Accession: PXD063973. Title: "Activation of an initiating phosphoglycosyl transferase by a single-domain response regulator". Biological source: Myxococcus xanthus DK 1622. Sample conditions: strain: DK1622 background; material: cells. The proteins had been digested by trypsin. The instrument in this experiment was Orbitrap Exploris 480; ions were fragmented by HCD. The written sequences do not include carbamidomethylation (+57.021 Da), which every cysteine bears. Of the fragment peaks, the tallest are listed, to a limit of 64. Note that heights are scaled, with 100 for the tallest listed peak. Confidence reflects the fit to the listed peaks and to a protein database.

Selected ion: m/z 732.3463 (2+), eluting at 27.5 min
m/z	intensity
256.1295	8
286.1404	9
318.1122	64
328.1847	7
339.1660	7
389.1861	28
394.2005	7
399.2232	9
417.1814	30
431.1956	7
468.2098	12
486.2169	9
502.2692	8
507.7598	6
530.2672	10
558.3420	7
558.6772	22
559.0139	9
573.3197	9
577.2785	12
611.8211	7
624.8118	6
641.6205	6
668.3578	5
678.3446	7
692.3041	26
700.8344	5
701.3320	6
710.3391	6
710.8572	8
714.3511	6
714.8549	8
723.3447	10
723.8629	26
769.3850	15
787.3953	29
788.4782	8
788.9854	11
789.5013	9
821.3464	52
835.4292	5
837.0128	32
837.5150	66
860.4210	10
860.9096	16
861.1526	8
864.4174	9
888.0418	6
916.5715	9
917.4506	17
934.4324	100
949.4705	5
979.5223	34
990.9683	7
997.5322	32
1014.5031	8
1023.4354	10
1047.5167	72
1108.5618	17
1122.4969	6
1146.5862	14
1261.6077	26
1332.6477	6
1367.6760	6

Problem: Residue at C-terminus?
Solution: Arginine, symbol R.

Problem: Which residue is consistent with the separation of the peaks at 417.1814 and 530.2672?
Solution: It works out to 113.0858, which fits leucine or isoleucine (L/I) (residue mass 113.0841).

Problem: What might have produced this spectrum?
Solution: MADVILEDCLER
Probability: 0.99

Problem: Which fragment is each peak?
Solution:
- 577.2785: y4
- 692.3041: y5
- 821.3464: y6
- 934.4324: y7
- 1047.5167: y8
- 1146.5862: y9
- 1261.6077: y10
- 1332.6477: y11
- 318.1122: b3
- 417.1814: b4
- 530.2672: b5
- 389.1861: a4
- 502.2692: a5
- 723.3447: parent-H2O(2+)
- 286.1404: internal ADV
- 328.1847: internal DVI
- 399.2232: internal ADVI

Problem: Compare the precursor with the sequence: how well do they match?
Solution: Taking 732.3471 as the calculated m/z, the error equals -1.1 ppm.

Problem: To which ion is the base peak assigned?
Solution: m/z 934.4324 is due to y7, that is, the last 7 residues (LEDCLER), charge 1+.

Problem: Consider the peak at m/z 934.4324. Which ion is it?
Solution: Assignment for m/z 934.4324: y7, i.e. the last 7 residues (LEDCLER), charge 1+.